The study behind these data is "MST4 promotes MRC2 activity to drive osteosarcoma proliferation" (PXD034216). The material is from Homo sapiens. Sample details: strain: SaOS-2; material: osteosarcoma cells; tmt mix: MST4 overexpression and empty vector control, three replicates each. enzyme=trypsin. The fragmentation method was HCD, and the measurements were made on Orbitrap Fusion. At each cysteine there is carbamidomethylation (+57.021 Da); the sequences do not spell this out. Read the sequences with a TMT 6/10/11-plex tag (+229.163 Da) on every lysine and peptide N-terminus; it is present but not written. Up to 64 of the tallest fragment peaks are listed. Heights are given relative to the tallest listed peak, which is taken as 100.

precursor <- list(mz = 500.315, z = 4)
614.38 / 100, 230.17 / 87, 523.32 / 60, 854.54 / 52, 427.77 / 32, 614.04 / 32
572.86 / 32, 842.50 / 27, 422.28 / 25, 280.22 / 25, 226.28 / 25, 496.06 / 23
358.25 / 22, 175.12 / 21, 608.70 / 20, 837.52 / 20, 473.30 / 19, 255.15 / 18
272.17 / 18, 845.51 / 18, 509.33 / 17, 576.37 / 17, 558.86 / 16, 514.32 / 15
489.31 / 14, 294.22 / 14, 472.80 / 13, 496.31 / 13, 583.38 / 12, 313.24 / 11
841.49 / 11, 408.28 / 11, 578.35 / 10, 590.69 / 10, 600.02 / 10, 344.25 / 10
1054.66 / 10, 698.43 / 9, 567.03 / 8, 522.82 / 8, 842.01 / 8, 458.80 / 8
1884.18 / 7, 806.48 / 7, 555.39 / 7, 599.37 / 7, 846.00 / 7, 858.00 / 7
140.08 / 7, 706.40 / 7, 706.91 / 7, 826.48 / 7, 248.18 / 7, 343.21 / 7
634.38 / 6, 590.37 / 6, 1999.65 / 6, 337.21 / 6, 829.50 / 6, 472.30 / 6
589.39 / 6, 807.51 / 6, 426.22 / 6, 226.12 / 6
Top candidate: KQQTTVPQKPR
P(correct): 99%
Not ruled out: -
Modifications: only the fixed ones
Monoisotopic mass: 1997.2354 Da
Intensity explained: 47%
Backbone bonds with an ion: 8 of 10
Protein match: Polymerase delta-interacting protein 3 (POLDIP3, Q9BY77)
Taxon: Homo sapiens
Assigned peaks:
175.12  y(1)
272.17  y(2)
854.54  y(5)
427.77  y(5) 2+
1054.66  y(7)
578.35  y(8) 2+
706.40  y(10) 2+
294.22  b(1) 2+
358.25  b(2) 2+
422.28  b(3) 2+
472.80  b(4) 2+
523.32  b(5) 2+
572.86  b(6) 2+
576.37  b(9) 3+
255.15  y(2)-NH3
837.52  y(5)-NH3
514.32  b(5)-H2O 2+
496.06  p-NH3 4+
583.38  internal PQK
230.17  whole tag